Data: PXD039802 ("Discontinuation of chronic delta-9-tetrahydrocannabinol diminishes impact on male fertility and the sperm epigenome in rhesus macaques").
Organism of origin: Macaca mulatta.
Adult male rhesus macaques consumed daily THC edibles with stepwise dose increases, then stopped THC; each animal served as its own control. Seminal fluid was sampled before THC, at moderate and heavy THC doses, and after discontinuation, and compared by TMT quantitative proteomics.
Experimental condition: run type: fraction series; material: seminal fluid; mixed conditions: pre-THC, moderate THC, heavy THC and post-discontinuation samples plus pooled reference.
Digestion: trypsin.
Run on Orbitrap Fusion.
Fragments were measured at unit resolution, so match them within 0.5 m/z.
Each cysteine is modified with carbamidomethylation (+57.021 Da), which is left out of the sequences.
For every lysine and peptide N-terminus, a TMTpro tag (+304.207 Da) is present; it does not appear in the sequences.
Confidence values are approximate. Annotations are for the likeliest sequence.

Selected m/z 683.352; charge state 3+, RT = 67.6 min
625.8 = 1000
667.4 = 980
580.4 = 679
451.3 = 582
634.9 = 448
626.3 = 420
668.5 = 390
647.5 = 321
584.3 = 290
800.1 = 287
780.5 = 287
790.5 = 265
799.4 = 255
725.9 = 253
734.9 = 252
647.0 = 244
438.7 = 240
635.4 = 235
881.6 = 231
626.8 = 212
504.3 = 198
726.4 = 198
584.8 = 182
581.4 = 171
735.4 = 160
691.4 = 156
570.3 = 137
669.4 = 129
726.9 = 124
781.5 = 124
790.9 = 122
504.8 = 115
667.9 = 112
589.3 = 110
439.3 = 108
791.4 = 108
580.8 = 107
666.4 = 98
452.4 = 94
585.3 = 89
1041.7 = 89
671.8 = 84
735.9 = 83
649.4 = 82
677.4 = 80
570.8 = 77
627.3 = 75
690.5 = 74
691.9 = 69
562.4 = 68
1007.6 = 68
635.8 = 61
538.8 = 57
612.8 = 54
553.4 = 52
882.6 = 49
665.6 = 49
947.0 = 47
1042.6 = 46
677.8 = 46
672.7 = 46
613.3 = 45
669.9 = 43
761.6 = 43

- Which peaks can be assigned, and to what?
  * 451.3 = y1
* 580.4 = y2
* 667.4 = y3
* 780.5 = y4
* 881.6 = y5
* 1041.7 = y6
* 553.4 = b2
* 690.5 = b3
* 761.6 = b4
* 438.7 = b5++
* 1007.6 = b6
* 504.3 = b6++
* 584.3 = b7++
* 634.9 = b8++
* 691.4 = b9++
* 734.9 = b10++
* 799.4 = b11++
* 562.4 = y2-H2O
* 649.4 = y3-H2O
* 625.8 = b8-H2O++
* 725.9 = b10-H2O++
* 790.5 = b11-H2O++
* 452.4 = y1 isotope
* 781.5 = y4 isotope
* 882.6 = y5 isotope
* 1042.6 = y6 isotope

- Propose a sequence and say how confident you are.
  TFHADMCTLSEK (confident, 99%)

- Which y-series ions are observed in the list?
  y1, y2, y3, y4, y5 and y6.

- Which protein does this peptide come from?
  Albumin (ALB, Q28522), residues 524 to 535 (other genes whose proteins hold it: 1).

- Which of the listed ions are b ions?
  b2, b3, b4, b5, b6, b7, b8, b9, b10 and b11.

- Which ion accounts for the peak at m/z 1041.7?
  You are looking at y6 at m/z 1041.7, which corresponds to the last 6 residues (CTLSEK), charge 1+.